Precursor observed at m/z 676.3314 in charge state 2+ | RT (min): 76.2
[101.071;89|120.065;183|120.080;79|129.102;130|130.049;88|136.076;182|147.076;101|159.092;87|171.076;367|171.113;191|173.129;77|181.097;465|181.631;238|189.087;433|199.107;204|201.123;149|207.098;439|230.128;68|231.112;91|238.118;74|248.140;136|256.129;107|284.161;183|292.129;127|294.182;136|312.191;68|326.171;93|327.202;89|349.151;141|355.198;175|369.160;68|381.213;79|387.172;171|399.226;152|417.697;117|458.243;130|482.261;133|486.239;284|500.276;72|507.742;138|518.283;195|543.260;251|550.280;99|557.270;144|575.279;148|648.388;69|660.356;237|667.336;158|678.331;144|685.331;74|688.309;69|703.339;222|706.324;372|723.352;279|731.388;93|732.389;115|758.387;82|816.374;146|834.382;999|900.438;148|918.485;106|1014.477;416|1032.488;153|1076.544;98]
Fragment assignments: 120.065: y1 | 207.098: y2 | 518.283: y5 | 387.172: b4 | 486.239: b5 | 543.260: b6 | 706.324: b7 | 834.382: b8 | 1032.488: b10 | 189.087: y2-H2O | 500.276: y5-H2O | 369.160: b4-H2O | 688.309: b7-H2O | 816.374: b8-H2O | 1014.477: b10-H2O | 458.243: a5 | 678.331: a7 | 171.113: AV internal | 173.129: LS-CO internal | 181.097: PT-H2O internal | 199.107: PT internal | 201.123: LS internal | 238.118: PSA-H2O internal | 256.129: PSA internal | 292.129: YQ internal | 294.182: PTL-H2O internal | 312.191: PTL internal | 349.151: GYQ internal | 355.198: PSAV internal | 399.226: PTLS internal | 575.279: PSAVGY internal | 101.071: imm(Q) | 136.076: imm(Y)
Candidate peptides:
1. MPSAVGYQPTLST, 0.99
PTMs: none
Molecular formula: C59H94N14O20S
Calculated monoisotopic mass: 1350.6490 Da
Error: -0.5 ppm
Protein: ATP synthase subunit beta, chloroplastic (atpB, P19366)
Measured neutral mass: 1350.648 Da
Cleavage: one end was not made by the enzyme
Order taken from the database: M1-A4, P9-T10

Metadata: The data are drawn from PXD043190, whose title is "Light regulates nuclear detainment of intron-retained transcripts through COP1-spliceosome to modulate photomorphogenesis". Source species: Arabidopsis thaliana. Protease: trypsin. Note that the data were acquired on Orbitrap Fusion with HCD fragmentation.